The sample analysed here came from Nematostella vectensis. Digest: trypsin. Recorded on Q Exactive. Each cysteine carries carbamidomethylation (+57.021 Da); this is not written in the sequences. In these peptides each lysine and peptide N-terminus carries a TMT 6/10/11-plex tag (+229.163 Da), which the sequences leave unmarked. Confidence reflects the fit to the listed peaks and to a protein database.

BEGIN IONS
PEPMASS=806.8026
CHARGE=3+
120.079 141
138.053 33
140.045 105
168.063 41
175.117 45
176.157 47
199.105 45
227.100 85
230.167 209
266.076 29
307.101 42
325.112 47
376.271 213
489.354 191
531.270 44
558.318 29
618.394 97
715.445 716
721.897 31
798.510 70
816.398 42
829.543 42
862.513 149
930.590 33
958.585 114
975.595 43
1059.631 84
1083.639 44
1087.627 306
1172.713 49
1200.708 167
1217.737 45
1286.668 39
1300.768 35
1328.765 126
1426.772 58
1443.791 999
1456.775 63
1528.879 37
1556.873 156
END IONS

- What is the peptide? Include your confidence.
  KELEELQDLFPEIK
Estimated probability: 99%
Runners-up: none

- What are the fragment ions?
  376.271 = y1 +K | 489.354 = y2 +I | 618.394 = y3 +E | 715.445 = y4 +P | 862.513 = y5 +F | 975.595 = y6 +L | 829.543 = b3 +KEL | 958.585 = b4 +E | 1087.627 = b5 +E | 1200.708 = b6 +L | 1328.765 = b7 +Q | 1443.791 = b8 +D | 1556.873 = b9 +L | 721.897 = y10-H2O^2 | 1426.772 = b8-NH3 | 930.590 = a4 | 1059.631 = a5 | 1172.713 = a6 | 1300.768 = a7 | 1528.879 = a9 | 199.105 = PE-CO internal | 227.100 = PE internal | 120.079 = F immonium | 230.167 = tag ion

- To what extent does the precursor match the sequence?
  The deviation from the calculated m/z of 806.8081 is -6.9 ppm.

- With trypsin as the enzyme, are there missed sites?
  1, after K1.

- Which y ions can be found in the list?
  y1, y2, y3, y4, y5 and y6.

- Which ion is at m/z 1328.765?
  The peak at m/z 1328.765 is the ion b7, which here means the first 7 residues (KELEELQ), charge 1+.